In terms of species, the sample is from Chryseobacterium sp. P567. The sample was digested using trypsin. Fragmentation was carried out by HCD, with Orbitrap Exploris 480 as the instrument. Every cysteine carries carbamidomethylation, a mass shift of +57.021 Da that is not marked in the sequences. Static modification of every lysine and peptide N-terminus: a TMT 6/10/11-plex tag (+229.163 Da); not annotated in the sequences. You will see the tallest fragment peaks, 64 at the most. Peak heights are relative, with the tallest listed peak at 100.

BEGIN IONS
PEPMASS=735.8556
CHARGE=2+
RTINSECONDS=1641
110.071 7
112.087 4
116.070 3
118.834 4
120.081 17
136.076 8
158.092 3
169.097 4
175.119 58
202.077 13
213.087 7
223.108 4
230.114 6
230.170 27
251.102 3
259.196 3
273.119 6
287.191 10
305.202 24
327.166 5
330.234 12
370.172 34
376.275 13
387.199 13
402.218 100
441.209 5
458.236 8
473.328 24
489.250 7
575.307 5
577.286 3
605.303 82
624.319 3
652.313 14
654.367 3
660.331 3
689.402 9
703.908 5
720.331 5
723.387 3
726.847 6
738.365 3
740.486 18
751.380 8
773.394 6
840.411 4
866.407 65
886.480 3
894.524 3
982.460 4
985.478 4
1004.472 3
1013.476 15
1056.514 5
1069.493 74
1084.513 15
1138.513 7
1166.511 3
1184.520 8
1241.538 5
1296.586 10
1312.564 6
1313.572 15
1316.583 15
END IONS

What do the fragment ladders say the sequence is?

The 2+ precursor at m/z 735.8556 corresponds to a neutral mass of 1469.697 Da.

The y series is read from the C-terminus and starts from water plus a proton (19.018):
y1 175.119: +156.101 = R
y3 387.199: +212.080 = a gap that could be D + P
y4 458.236: +71.037 = A
y5 605.303: +147.067 = F
y6 720.331: +115.028 = D
y8 982.460: +262.129 = a gap that could be V + Y
y9 1069.493: +87.033 = S
y10 1184.520: +115.027 = a gap consistent with D
MH+ exceeds the last y ion by 286.18, corresponding to G with the terminal +229.16

The b series goes from the N-terminus, and its starting value is a proton (1.007):
b1 287.191: +286.184 = G with the terminal +229.16
b2 402.218: +115.027 = a gap consistent with D
b3 489.250: +87.032 = S
b4 652.313: +163.063 = Y
b5 751.380: +99.067 = V
b6 866.407: +115.027 = D
b7 1013.476: +147.069 = F
b8 1084.513: +71.037 = A
b10 1296.586: +212.073 = a gap that could be D + P
Remaining mass between the last b ion and MH+ - H2O: 156.11 = R

Partial sequence: G<115.027>SYVDFA<212.073>R.

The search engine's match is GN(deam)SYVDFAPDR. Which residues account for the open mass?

115.027 Da is N(deam), whose residues add up to 115.027.
212.073 Da is PD, whose residues add up to 212.080.
The peptide's calculated mass is 1469.699 Da.

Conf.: 0.99
Annotation: imm. R-NH3 = 112.087, imm. F = 120.081, imm. Y = 136.076, y1-NH3+ = 158.092, int AP = 169.097, y1+ = 175.119, int PD = 213.087, int SY-CO = 223.108, whole tag = 230.170, int SY = 251.102, a1+ = 259.196, y2-NH3+ = 273.119, b1+ = 287.191, y3-NH3+ = 370.172, y3+ = 387.199, b2+ = 402.218, y4-NH3+ = 441.209, y4+ = 458.236, b3+ = 489.250, y5+ = 605.303, a4+ = 624.319, b4+ = 652.313, y6+ = 720.331, a5+ = 723.387, prec-H2O++ = 726.847, b5+ = 751.380, b6+ = 866.407, y8+ = 982.460, a7+ = 985.478, b7+ = 1013.476, a8+ = 1056.514, y9+ = 1069.493, b8+ = 1084.513, y10-H2O+ = 1166.511, y10+ = 1184.520, b10+ = 1296.586